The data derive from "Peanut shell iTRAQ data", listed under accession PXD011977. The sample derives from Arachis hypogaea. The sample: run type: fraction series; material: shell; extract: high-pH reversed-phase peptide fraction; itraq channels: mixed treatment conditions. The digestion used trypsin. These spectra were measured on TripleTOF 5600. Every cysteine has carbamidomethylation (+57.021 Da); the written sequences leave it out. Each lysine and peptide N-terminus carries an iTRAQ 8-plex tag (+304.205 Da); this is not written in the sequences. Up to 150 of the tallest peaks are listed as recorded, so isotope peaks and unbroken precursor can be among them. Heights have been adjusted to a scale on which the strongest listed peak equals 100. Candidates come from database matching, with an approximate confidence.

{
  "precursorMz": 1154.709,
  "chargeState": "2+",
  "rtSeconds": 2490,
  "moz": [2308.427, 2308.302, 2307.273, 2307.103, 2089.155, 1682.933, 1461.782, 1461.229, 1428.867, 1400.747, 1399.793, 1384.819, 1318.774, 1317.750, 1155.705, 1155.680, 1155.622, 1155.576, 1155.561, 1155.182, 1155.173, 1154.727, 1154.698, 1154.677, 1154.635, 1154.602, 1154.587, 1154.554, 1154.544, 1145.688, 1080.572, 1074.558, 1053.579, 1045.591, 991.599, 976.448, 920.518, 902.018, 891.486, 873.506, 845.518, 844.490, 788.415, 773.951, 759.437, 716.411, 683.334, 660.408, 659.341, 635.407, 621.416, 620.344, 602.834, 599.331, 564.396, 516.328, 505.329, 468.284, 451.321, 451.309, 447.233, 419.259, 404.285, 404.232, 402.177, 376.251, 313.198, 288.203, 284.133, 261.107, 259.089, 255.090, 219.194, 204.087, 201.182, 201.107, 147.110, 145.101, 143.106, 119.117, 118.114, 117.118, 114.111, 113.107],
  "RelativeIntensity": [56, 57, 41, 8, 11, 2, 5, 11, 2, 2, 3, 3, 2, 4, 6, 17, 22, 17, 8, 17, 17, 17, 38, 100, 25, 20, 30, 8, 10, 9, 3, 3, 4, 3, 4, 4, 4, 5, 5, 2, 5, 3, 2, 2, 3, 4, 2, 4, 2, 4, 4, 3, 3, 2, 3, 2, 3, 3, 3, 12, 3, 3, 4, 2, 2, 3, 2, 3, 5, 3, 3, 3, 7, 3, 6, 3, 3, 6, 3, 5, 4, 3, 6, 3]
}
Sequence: TVDRDLSLIQELGLK, 0.99
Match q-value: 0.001
Stretches of unproven order: T1-V2, R4-D5, L6-L8, Q10-L12
Assigned peaks: 451.321 = y(1), 564.396 = y(2), 621.416 = y(3), 991.599 = y(6), 505.329 = b(2), 620.344 = b(3), 891.486 = b(5), 602.834 = b(8)^2, 1317.750 = b(9), 844.490 = b(12)^2, 845.518 = y(5)-18, 759.437 = b(4)-17, 1074.558 = b(7)-17, 920.518 = b(14)-18^2, 1145.688 = parent-18^2, 1154.677 = parent^2, 113.107 = tag reporter, 114.111 = tag reporter, 117.118 = tag reporter, 118.114 = tag reporter, 119.117 = tag reporter, 1155.173 = parent^2+i